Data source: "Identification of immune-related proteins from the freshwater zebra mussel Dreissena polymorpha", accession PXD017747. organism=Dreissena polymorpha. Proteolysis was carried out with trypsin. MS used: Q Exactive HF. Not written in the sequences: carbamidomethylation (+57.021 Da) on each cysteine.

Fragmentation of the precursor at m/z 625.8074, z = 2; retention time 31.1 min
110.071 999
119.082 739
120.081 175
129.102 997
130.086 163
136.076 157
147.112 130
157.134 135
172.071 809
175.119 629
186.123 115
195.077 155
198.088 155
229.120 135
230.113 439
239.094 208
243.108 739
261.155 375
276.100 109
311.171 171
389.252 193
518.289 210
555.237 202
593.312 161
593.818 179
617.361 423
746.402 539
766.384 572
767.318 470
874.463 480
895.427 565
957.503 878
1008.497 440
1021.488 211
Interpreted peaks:
y1: 175.119
y3: 389.252
y4: 518.289
y5: 617.361
y6: 746.402
y7: 874.463
y8: 1021.488
b2: 230.113
y8-CH4SO: 957.503
Sequences that fit:
- TQM[+15.9949]QEVETLR - 99%
Precursor error: +2.4 ppm | Cleavages seen: 7 of 9 | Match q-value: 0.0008 | Observed mass: 1249.600 Da | Order not shown by the fragments: T1-Q2, T8-L9